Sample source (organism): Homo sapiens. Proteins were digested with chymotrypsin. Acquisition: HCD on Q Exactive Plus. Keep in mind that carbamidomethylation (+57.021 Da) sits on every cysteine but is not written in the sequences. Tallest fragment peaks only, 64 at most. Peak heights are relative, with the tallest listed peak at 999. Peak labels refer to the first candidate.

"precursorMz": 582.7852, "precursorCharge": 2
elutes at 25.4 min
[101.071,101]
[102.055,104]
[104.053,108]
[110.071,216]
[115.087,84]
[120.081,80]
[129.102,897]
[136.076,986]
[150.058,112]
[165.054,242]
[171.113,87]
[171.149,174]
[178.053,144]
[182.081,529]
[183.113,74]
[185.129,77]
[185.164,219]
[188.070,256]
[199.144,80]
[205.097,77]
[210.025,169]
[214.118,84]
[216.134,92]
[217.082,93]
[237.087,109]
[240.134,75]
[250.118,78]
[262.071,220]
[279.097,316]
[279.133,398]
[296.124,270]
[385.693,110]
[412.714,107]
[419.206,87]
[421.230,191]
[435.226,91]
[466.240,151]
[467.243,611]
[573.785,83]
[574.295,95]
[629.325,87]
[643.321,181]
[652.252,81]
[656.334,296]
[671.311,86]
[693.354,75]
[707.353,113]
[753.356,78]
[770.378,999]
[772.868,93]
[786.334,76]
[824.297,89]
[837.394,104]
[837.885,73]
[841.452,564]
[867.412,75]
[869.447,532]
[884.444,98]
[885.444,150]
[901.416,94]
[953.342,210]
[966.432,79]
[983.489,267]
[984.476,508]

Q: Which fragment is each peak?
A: imm E 102.055; imm Y 136.076; a2 171.149; y1 182.081; b2 199.144; y2-NH3 279.097; y2 296.124; b7++ 385.693; b8++ 435.226; parent-H2O++ 573.785; b6 656.334; b7-NH3 753.356; b7 770.378; a8 841.452; b8 869.447; y8 966.432; b9 983.489

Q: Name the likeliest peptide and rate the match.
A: VVREGDNVNY
Match probability: 0.99

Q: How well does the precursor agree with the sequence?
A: By calculation the m/z is 582.7858, which means an error of -1.1 ppm.

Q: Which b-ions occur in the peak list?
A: b2, b6, b7, b8 and b9.

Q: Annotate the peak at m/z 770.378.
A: You are looking at b7 at m/z 770.378, which corresponds to the first 7 residues (VVREGDN), charge 1+.